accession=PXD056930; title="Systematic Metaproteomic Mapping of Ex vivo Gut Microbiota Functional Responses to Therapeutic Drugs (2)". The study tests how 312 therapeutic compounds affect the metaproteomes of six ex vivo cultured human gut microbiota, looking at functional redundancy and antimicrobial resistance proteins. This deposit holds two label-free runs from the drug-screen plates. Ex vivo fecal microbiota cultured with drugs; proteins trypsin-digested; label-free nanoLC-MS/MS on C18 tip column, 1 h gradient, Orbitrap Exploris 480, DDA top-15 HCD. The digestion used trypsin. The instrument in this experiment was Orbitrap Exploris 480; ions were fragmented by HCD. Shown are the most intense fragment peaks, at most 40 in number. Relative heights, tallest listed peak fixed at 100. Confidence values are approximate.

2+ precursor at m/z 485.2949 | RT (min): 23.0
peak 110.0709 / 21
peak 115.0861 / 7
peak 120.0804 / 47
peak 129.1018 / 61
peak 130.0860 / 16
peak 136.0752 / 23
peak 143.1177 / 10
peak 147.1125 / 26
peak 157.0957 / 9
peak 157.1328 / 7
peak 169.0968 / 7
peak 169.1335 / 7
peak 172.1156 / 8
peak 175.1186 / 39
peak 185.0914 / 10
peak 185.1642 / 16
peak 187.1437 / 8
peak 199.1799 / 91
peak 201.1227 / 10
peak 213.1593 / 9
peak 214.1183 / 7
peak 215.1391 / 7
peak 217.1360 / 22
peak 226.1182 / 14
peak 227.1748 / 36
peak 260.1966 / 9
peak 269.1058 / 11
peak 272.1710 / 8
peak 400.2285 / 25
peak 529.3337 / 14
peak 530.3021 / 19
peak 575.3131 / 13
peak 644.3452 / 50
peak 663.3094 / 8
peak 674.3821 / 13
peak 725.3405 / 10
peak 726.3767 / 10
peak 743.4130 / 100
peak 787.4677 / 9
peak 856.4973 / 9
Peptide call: LIVNGNAIR (0.99)
Monoisotopic mass: 968.5767 Da
Precursor error: -1.5 ppm
Cleavages seen: 5 of 8
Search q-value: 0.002
Order taken from the database: G5-I8
Ion assignments:
peak 110.0709 / 21 "none"
peak 115.0861 / 7 "none"
peak 120.0804 / 47 "none"
peak 129.1018 / 61 "none"
peak 130.0860 / 16 "none"
peak 136.0752 / 23 "none"
peak 143.1177 / 10 "none"
peak 147.1125 / 26 "none"
peak 157.0957 / 9 "none"
peak 157.1328 / 7 "none"
peak 169.0968 / 7 "none"
peak 169.1335 / 7 "none"
peak 172.1156 / 8 "none"
peak 175.1186 / 39 "y(1)"
peak 185.0914 / 10 "none"
peak 185.1642 / 16 "internal-IV-CO"
peak 187.1437 / 8 "none"
peak 199.1799 / 91 "a(2)"
peak 201.1227 / 10 "none"
peak 213.1593 / 9 "internal-IV"
peak 214.1183 / 7 "internal-VN"
peak 215.1391 / 7 "none"
peak 217.1360 / 22 "none"
peak 226.1182 / 14 "none"
peak 227.1748 / 36 "b(2)"
peak 260.1966 / 9 "none"
peak 269.1058 / 11 "none"
peak 272.1710 / 8 "none"
peak 400.2285 / 25 "none"
peak 529.3337 / 14 "none"
peak 530.3021 / 19 "y(5)"
peak 575.3131 / 13 "none"
peak 644.3452 / 50 "y(6)"
peak 663.3094 / 8 "none"
peak 674.3821 / 13 "none"
peak 725.3405 / 10 "none"
peak 726.3767 / 10 "none"
peak 743.4130 / 100 "y(7)"
peak 787.4677 / 9 "none"
peak 856.4973 / 9 "y(8)"